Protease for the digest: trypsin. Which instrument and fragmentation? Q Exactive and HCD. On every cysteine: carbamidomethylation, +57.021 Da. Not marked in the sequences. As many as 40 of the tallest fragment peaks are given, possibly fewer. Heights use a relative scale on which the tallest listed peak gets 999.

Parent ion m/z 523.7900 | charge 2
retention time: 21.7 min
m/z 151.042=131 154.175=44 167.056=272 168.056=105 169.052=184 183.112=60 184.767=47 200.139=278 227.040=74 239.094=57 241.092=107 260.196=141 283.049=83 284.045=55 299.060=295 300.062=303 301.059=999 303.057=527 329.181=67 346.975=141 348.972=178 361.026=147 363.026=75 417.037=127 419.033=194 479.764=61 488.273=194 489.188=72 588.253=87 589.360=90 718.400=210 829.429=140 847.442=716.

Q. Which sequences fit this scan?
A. AKEETEVLK, 99%

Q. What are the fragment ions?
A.
183.112: b2-NH3
200.139: b2
260.196: y2
329.181: b3
479.764: y8-NH3^2
488.273: y8^2
589.360: y5
718.400: y6
829.429: y7-H2O
847.442: y7

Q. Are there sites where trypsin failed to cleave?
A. Yes; the enzyme missed 1, after K2.

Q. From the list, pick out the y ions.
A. y2, y5, y6, y7 and y8.

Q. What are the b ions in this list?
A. b2 and b3.